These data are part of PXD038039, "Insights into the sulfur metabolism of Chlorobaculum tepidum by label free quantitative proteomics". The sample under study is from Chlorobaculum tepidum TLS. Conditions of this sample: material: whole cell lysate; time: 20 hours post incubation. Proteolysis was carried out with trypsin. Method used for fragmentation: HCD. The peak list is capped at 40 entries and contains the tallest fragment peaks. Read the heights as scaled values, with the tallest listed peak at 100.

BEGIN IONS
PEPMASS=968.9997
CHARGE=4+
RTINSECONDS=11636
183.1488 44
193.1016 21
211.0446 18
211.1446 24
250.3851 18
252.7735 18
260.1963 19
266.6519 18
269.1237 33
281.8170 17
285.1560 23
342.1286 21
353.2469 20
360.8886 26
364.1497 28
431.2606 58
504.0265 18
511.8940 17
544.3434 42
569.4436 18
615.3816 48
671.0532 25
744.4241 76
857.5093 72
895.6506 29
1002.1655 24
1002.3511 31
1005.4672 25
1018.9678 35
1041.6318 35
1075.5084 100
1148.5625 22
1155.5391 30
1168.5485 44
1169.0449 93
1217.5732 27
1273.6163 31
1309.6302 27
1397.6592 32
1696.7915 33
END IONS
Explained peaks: 183.15 = internal PI-CO, 211.14 = internal PI, 260.20 = y2+, 285.16 = internal IGN, 342.13 = internal EPD, 364.15 = b3+, 431.26 = y4+, 544.34 = y5+, 615.38 = y6+, 744.42 = y7+, 857.51 = y8+, 1018.97 = b17++, 1041.63 = y10+, 1075.51 = b18++, 1168.55 = b19++, 1169.04 = b19++ 13C, 1273.62 = b21++
Proposed peptide: FSEIFEPDHTILEHPDEIWPIAQSALIEAIGNLK
Est. probability: 0.90
Formula: C179H270N42O54
Theoretical neutral mass: 3871.9673 Da
Mass error: +0.6 ppm
Share of listed intensity explained: 59%
From protein: YicC family protein (CT0246, Q8KFS6)
Protein positions: 113-146
Residues whose order the peaks leave open: F1-E3, I4-E17, P20-I21, A22-S24, A25-L26, G31-N32, L33-K34